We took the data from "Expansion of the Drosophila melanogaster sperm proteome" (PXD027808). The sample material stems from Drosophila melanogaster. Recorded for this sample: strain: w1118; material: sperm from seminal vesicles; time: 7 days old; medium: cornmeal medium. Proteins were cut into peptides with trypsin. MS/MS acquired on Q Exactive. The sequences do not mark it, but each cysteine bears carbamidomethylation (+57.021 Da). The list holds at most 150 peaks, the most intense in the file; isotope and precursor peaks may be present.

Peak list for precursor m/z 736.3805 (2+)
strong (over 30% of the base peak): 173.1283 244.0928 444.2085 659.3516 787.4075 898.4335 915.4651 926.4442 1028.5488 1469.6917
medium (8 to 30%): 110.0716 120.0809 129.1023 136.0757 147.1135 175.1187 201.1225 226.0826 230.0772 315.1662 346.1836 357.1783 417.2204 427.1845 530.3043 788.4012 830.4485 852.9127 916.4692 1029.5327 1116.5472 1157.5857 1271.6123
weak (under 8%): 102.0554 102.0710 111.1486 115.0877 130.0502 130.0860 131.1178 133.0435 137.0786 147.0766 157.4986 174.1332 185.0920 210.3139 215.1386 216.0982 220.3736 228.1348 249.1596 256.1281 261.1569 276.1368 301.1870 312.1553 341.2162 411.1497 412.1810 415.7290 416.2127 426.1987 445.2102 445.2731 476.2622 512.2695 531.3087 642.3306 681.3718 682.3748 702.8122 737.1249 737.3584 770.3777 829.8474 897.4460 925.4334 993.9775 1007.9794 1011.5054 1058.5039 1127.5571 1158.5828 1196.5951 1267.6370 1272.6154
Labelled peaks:
- 175.1187: y1 +R
- 346.1836: y3 +GN
- 417.2204: y4 +A
- 530.3043: y5 +L
- 659.3516: y6 +E
- 787.4075: y7 +Q
- 915.4651: y8 +Q
- 1028.5488: y9 +I
- 1157.5857: y10 +E
- 201.1225: b2 +SL
- 315.1662: b3 +N
- 444.2085: b4 +E
- 770.3777: y7-NH3
- 897.4460: y8-H2O
- 898.4335: y8-NH3
- 426.1987: b4-H2O
- 427.1845: b4-NH3
- 925.4334: b8-NH3
- 173.1283: a2
- 416.2127: a4
- 216.0982: int NE-CO
- 226.0826: int NE-H2O
- 228.1348: int LN
- 244.0928: int NE
- 357.1783: int LNE
- 102.0554: immonium E
- 174.1332: a2 iso1
- 445.2102: b4 iso1
- 531.3087: y5 iso1
- 916.4692: y8 iso1
- 1158.5828: y10 iso1
Sequences that fit: {"SLNEIQQELAGNR": 0.99}
Mods: none
Calculated mass: 1470.7427 Da
Mass error: +2.6 ppm
Intensity explained: 54%
Bonds covered: 10 of 12
Source protein: HL01062p (nebu, Q9VU17)
Protein positions: 517-529
Neutral mass: 1470.746 Da
Order not shown by the fragments: S1-L2, G11-N12